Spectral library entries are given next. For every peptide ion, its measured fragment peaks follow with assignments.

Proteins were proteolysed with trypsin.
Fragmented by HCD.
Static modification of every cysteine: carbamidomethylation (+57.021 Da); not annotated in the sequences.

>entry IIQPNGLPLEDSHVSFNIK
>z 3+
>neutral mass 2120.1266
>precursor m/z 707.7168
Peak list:
[147.113,138] "y1"
[172.071,89] "internal-NG"
[183.149,95] "internal-LP-CO"
[199.180,723] "a2"
[207.112,70] "internal-SF-CO"
[211.144,73] "internal-LP"
[212.103,212] "internal-PN"
[227.175,399] "b2"
[235.107,63] "internal-SF"
[242.149,162] "internal-IQ"
[248.160,70]
[251.114,73]
[269.124,685] "internal-PNG"
[285.155,69] "internal-NGL"
[323.134,182]
[337.184,152]
[352.162,125]
[354.213,396] "y6^2+"
[355.235,216] "b3"
[374.240,74] "y3"
[380.156,320]
[382.208,280] "internal-PNGL"
[448.218,71] "internal-VSFN"
[455.215,96] "internal-PLED"
[465.244,87]
[466.252,93] "y8^2+"
[492.277,68]
[608.339,278] "y5"
[621.324,84]
[626.327,124]
[626.659,187]
[671.344,63]
[679.305,133] "internal-PLEDSH"
[684.350,64] "y12-H2O^2+"
[692.365,277]
[693.356,609] "y12^2+"
[750.387,63]
[778.377,202]
[779.392,89]
[791.433,283]
[834.367,110]
[844.468,88] "y7"
[865.407,68]
[875.449,92] "y16-NH3^2+"
[883.957,167] "y16^2+"
[931.500,169] "y8"
[939.476,119] "y17-NH3^2+"
[954.491,107]
[994.466,65]
[1046.528,130] "y9"
[1068.537,91]
[1126.504,111]
[1127.523,83]
[1175.573,134] "y10"
[1182.579,86]
[1239.596,126]
[1269.615,74]
[1280.589,63]
[1288.646,63] "y11"
[1367.695,71] "y12-H2O"
[1368.708,98] "y12-H2O isotope"
[1385.705,999] "y12"
[1388.725,109]
[1555.818,61] "y14"
//
Certainty: 0.99

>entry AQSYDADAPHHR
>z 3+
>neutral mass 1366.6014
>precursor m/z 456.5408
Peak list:
[141.101,35]
[147.112,41]
[155.081,51]
[159.076,71] "internal-DA-CO"
[160.075,36]
[166.050,238]
[172.107,37] "a2"
[175.119,315] "y1"
[178.086,60]
[183.076,414] "b2-NH3"
[187.071,104] "internal-DA"
[200.103,359] "b2"
[207.110,24]
[223.107,999] "internal-SY-CO"
[225.122,127] "y3^2+"
[233.091,22] "internal-SY-H2O"
[235.117,52] "internal-PH"
[251.102,214] "internal-SY"
[252.101,54]
[252.145,22]
[273.648,246] "y4^2+"
[275.125,21] "internal-HH"
[279.097,164] "internal-YD"
[287.134,57] "b3"
[295.151,57] "y2-NH3"
[302.098,165] "internal-DAD"
[309.166,189] "y5^2+"
[312.177,375] "y2"
[316.129,49]
[344.936,73]
[362.947,96]
[366.130,239] "internal-SYD"
[366.680,68] "y6^2+"
[393.193,43] "y7-H2O^2+"
[402.199,204] "y7^2+"
[426.858,64]
[432.212,21] "y3-NH3"
[438.924,59]
[449.236,214] "y3"
[450.708,39] "y8-H2O^2+"
[459.711,179] "y8^2+"
[465.163,46] "internal-YDAD"
[477.161,77]
[529.266,63] "y4-NH3"
[534.184,52]
[541.243,84] "y9^2+"
[546.289,961] "y4"
[552.195,43]
[584.758,90] "y10^2+"
[585.259,103] "y10^2+ isotope"
[600.304,36] "y5-NH3"
[617.325,760] "y5"
[640.276,52] "y11-NH3^2+"
[640.780,58] "y11-NH3^2+ isotope"
[662.245,38]
[663.231,26]
[668.376,48]
[680.296,34]
[715.333,21]
[728.427,65]
[732.352,380] "y6"
[803.390,319] "y7"
[901.400,56]
[918.415,531] "y8"
//
Certainty: 0.99

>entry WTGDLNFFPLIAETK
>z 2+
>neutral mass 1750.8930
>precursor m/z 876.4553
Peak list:
[147.113,88] "y1"
[159.092,451] "Imm-W"
[170.059,77]
[170.096,73]
[183.150,68] "internal-PL-CO"
[211.143,118] "internal-PL"
[215.117,85]
[216.114,34]
[228.135,31] "internal-LN"
[230.150,31] "y2-H2O"
[242.129,97]
[243.112,33]
[248.161,213] "y2"
[260.140,158] "a2"
[270.123,57] "b2-H2O"
[271.107,137]
[274.103,148] "internal-TGD"
[284.137,110]
[288.135,156] "b2"
[324.228,143] "internal-PLI"
[327.146,59] "b3-H2O"
[359.193,119] "y3-H2O"
[377.204,70] "y3"
[387.189,59] "internal-TGDL"
[395.267,58] "internal-PLIA"
[409.188,65] "internal-NFF"
[415.164,78]
[443.156,220]
[448.240,400] "y4"
[460.181,132] "b4"
[471.297,32] "internal-FPLI"
[524.309,114] "internal-PLIAE"
[528.247,100]
[547.254,56]
[561.326,162] "y5"
[625.360,33] "internal-PLIAET"
[631.277,34]
[642.286,60]
[643.380,31]
[670.282,109] "b6-NH3"
[671.384,50]
[674.412,34] "y6"
[745.482,35]
[753.450,60] "y7-H2O"
[771.461,999] "y7"
[817.357,94] "b7-NH3"
[847.410,76]
[918.529,415] "y8"
[1030.616,76]
[1065.601,312] "y9"
[1077.520,103]
[1130.683,75]
[1141.519,86]
[1162.614,64] "y10-NH3"
[1176.584,32]
[1179.640,319] "y10"
[1190.615,67]
[1191.599,66]
[1240.583,33]
[1242.611,32]
[1286.786,51]
[1292.727,93] "y11"
[1464.763,241] "y13"
[1565.820,84] "y14"
//
Certainty: 0.99